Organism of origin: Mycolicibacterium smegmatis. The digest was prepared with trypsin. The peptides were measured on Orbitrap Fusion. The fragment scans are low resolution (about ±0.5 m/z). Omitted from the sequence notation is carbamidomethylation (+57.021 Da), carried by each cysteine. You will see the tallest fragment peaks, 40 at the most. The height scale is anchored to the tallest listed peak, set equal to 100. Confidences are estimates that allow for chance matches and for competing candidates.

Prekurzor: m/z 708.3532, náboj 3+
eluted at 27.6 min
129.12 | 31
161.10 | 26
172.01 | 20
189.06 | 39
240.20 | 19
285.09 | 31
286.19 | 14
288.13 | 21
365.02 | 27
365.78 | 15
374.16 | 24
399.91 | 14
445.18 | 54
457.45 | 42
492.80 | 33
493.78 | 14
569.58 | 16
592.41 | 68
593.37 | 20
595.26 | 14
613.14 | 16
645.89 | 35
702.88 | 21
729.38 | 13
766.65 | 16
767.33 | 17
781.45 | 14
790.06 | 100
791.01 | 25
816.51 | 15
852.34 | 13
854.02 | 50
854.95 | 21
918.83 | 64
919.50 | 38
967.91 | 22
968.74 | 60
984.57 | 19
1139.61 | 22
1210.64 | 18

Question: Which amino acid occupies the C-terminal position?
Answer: The residue is arginine (R).

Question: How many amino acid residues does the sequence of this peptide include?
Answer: The peptide is 20 residues long.

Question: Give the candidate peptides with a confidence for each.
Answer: GMVEKPRPEDAPSHFAAAGR 99%

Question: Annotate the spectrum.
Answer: 161.10: a2, 189.06: b2, 285.09: y3-H2O, 288.13: b3, 374.16: y4, 399.91: b7²⁺, 445.18: y5, 457.45: y9²⁺, 492.80: y10²⁺, 592.41: y6, 593.37: y6 M+1, 729.38: y7, 766.65: b14²⁺, 790.06: y15²⁺, 816.51: y8, 854.02: y16²⁺, 918.83: y17²⁺, 967.91: y18²⁺, 984.57: y10, 1139.61: b10, 1210.64: b11

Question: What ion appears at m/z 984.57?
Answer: The peak at m/z 984.57 is assigned to y10, which represents the last 10 residues (APSHFAAAGR), charge 1+.